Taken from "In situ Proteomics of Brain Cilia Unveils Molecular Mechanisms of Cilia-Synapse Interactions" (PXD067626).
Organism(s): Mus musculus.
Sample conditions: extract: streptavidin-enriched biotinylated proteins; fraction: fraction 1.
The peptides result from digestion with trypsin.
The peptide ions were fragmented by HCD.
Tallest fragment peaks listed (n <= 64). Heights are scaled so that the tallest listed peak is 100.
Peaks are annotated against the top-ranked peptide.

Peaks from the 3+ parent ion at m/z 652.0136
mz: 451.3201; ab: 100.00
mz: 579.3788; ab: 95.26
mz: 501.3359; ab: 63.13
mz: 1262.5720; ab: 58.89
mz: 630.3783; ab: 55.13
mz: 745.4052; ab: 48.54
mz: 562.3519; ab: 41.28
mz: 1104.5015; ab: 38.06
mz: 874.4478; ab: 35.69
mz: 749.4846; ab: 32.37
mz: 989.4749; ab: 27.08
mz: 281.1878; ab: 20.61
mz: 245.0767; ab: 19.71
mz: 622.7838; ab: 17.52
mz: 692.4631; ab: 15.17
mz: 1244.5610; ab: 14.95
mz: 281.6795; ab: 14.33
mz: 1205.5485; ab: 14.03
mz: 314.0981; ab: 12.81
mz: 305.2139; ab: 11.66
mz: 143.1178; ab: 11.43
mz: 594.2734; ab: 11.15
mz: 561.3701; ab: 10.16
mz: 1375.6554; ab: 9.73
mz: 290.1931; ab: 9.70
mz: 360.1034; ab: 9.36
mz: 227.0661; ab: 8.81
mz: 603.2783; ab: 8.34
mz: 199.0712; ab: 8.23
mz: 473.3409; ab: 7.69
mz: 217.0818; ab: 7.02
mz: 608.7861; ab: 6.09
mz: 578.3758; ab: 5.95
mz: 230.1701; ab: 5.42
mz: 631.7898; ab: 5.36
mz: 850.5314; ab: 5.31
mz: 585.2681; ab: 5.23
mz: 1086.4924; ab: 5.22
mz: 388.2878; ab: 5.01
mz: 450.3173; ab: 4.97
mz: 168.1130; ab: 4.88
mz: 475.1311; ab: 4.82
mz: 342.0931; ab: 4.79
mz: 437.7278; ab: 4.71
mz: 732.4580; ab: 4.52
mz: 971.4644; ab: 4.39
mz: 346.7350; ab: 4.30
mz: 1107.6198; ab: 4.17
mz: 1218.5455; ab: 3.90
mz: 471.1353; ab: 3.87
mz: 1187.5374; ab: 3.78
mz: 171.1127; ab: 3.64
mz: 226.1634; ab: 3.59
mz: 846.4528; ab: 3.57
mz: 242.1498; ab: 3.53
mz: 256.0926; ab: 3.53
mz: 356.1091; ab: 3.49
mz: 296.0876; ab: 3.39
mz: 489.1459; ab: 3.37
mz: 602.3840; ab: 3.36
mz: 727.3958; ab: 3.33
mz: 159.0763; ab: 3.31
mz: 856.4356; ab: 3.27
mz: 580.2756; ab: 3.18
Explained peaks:
451.3201 y1+
226.1634 y1++
579.3788 y2+
290.1931 y2++
692.4631 y3+
346.7350 y3++
749.4846 y4+
850.5314 y5+
501.3359 b2+
630.3783 b3+
745.4052 b4+
874.4478 b5+
989.4749 b6+
1104.5015 b7+
1205.5485 b8+
1262.5720 b9+
1375.6554 b10+
561.3701 y2-H2O+
562.3519 y2-NH3+
281.6795 y2-NH3++
732.4580 y4-NH3+
727.3958 b4-H2O+
856.4356 b5-H2O+
971.4644 b6-H2O+
1086.4924 b7-H2O+
1187.5374 b8-H2O+
1244.5610 b9-H2O+
473.3409 a2+
602.3840 a3+
846.4528 a5+
143.1178 internal-GL-CO
159.0763 internal-TG
171.1127 internal-GL
199.0712 internal-DT-H2O
217.0818 internal-DT
227.0661 internal-ED-H2O
242.1498 internal-LQ
245.0767 internal-ED
342.0931 internal-DED-H2O
360.1034 internal-DED
475.1311 internal-DEDD
489.1459 internal-EDED
305.2139 whole tag
Rank 1: (+304.21)-PVEDEDDTGLQK(+304.21) (prob. 99%)
PTMs: a TMTpro tag on the N-terminus and a TMTpro tag on K12; Formula: C71[13C]14H138N16[15N]4O31; Theoretical neutral mass: 1953.0188 Da; Precursor error: +0.1 ppm; Explained intensity: 85%; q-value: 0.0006; Source protein: Protocadherin 1 (Pcdh1, F7BJK1); Protein positions: 763-774; Species: Mus musculus; Residues whose order the peaks leave open: P1-V2